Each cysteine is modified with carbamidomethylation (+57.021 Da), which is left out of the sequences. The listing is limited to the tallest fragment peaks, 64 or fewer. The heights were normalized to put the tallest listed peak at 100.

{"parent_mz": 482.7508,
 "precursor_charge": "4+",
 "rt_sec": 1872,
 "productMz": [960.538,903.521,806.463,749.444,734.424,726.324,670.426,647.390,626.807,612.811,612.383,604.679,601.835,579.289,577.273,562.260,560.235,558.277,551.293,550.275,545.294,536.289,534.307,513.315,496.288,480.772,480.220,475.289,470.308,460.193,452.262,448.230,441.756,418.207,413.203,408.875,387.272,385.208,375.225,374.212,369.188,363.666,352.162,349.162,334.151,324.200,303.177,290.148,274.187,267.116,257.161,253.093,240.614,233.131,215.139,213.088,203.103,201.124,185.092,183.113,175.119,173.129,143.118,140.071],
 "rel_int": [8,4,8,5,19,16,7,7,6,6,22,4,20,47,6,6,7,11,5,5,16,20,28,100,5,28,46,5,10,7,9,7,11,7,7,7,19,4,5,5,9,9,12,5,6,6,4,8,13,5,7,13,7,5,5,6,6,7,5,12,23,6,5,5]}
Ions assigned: 175.119 y1, 303.177 y2, 513.315 y4, 257.161 y4^2, 612.383 y5, 749.444 y6, 375.225 y6^2, 806.463 y7, 903.521 y8, 452.262 y8^2, 960.538 y9, 480.772 y9^2, 545.294 y10^2, 601.835 y11^2, 253.093 b2, 352.162 b3, 480.220 b4, 240.614 b4^2, 579.289 b5, 290.148 b5^2, 726.324 b6, 363.666 b6^2, 496.288 y4-17, 536.289 y10-18^2, 334.151 b3-18, 562.260 b5-17, 551.293 a5, 349.162 internal GPGH
Likeliest peptide: HDVQVM[+15.9949]IEGPGHVPLQR, probability 99%
Modified residues: oxidation on M6
Molecular formula: C83H134N26O25S
Precursor mass error: +0.4 ppm
Intensity explained: 62%
Protein match: Phosphomethylpyrimidine synthase (thiC, Q0KF34)
Species: Cupriavidus necator
Measured neutral mass: 1926.974 Da
Likely also present: ETSLM[+15.9949]IVR (2+, m/z 482.76): 274.187 y2, 387.272 y3, 534.307 y4, 647.390 y5, 734.424 y6

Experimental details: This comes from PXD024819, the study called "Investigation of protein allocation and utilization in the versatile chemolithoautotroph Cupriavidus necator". The sample is from Cupriavidus necator H16. Recorded for this sample: strain: H16 (DSM 428); genome: GCA_000009285.2; material: whole cells; setting: chemostat steady state; medium: minimal medium, ammonium limitation (fructose carbon source); dilution rate: 0.20 per hour. Enzyme used for proteolysis: trypsin. MS2 spectra: HCD, acquired on Q Exactive HF.